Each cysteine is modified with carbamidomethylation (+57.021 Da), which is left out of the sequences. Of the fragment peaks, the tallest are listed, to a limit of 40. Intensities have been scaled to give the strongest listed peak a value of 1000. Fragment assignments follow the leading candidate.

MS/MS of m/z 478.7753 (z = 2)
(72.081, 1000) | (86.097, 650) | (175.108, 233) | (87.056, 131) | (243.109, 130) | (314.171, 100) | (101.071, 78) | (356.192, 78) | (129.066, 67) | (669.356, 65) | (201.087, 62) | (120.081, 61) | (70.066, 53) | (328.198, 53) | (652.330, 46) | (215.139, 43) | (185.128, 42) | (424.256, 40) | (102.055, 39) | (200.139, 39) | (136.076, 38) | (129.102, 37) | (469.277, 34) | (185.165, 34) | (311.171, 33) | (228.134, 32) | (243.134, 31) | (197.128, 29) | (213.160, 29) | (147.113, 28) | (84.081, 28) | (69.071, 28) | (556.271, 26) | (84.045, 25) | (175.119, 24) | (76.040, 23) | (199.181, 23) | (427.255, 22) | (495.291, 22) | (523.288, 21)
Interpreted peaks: imm V 72.08 | imm L/I 86.10 | y2 175.11 | imm N 87.06 | b3 243.11 | internal LAE 314.17 | a2 101.07 | b4 356.19 | b2 129.07 | b7 669.36 | internal AE 201.09 | a4 328.20 | b7-NH3 652.33 | internal EI-CO 215.14 | internal LA 185.13 | imm E 102.06 | internal NI-CO 200.14 | b5 469.28 | internal IV-CO 185.17 | internal NI 228.13 | internal EI 243.13 | internal IV 213.16 | imm E-H2O 84.05 | y1 76.04 | internal ILAE 427.26 | b6-NH3 523.29
Shortlist:
1. GANILAEIVG, probability 0.99
Mods: none | Calculated mass: 955.5338 Da | Cleavages seen: 7 of 9 | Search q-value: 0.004 | Termini: one end was not made by the enzyme | Stretches of unproven order: G1-A2, A6-E7

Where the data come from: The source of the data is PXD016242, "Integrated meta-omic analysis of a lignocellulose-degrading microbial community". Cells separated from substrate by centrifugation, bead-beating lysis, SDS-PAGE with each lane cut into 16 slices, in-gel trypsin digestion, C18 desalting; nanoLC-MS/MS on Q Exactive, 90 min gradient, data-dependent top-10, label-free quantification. The peptides come from proteins digested with trypsin. Instrument: Q Exactive (fragmentation by HCD).